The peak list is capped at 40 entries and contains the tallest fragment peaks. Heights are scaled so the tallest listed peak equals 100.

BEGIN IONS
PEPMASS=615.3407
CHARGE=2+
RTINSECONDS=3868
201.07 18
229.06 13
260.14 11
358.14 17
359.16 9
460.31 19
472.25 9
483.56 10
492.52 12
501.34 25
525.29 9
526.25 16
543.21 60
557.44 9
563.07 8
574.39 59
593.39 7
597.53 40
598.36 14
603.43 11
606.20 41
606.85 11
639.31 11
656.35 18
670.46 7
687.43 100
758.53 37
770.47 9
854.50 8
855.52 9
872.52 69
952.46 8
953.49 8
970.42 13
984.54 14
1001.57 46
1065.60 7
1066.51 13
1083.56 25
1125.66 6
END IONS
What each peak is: 260.14: y2, 460.31: y4, 574.39: y5, 687.43: y6, 758.53: y7, 872.52: y8, 1001.57: y9, 501.34: y9++, 229.06: b2, 358.14: b3, 472.25: b4, 543.21: b5, 656.35: b6, 770.47: b7, 970.42: b9, 1083.56: b10, 670.46: y6-NH3, 854.50: y8-H2O, 855.52: y8-NH3, 984.54: y9-NH3, 492.52: y9-H2O++, 525.29: b5-H2O, 526.25: b5-NH3, 639.31: b6-NH3, 952.46: b9-H2O, 953.49: b9-NH3, 1065.60: b10-H2O, 1066.51: b10-NH3, 201.07: a2, 606.20: precursor-H2O++
First choice: DLENALNTVIK
Estimated confidence: 0.99
Lower-ranked matches: none close
Mods: none | Chemical formula: C53H92N14O19 | Explained intensity: 85% | Observed mass: 1228.667 Da

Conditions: The proteins had been digested by trypsin. Acquisition details: instrument LTQ Orbitrap Velos, fragmentation CID. Fragment masses are of low resolution, good to about 0.5 m/z.